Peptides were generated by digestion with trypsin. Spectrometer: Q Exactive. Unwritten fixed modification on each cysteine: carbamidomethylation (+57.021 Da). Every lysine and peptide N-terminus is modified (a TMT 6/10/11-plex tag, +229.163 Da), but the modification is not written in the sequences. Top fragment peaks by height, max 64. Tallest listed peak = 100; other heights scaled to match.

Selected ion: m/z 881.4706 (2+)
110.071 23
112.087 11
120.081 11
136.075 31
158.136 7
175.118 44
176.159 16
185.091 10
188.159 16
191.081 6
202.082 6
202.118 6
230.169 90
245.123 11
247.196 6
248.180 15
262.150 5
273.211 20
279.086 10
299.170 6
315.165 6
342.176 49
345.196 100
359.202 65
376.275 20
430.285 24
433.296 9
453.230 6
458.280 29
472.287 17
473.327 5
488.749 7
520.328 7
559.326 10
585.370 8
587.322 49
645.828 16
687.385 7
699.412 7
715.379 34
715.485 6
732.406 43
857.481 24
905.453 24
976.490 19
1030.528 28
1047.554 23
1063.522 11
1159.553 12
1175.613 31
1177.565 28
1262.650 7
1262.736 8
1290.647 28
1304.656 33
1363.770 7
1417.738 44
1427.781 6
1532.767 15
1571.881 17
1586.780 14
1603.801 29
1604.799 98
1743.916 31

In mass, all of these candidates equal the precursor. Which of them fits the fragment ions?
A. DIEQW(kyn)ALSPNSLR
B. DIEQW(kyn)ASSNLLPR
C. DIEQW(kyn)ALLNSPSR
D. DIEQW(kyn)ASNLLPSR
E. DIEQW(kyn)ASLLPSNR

Option: D; peptide: DIEQW(kyn)ASNLLPSR.

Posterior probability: 90%
Assigned peaks:
112.087	immonium R-NH3
175.118	y1
185.091	int(PS)
202.082	int(SN)
230.169	tag ion
245.123	y2-NH3
262.150	y2
315.165	int(SNL)
342.176	y3-NH3
345.196	b1
359.202	y3
430.285	a2
458.280	b2
472.287	y4
559.326	a3
585.370	y5
587.322	b3
687.385	a4
699.412	y6
715.379	b4
857.481	y8
905.453	b5
976.490	b6
1030.528	y9-NH3
1047.554	y9
1063.522	b7
1159.553	b8-H2O
1175.613	y10
1177.565	b8
1262.650	a9
1290.647	b9
1304.656	y11
1417.738	y12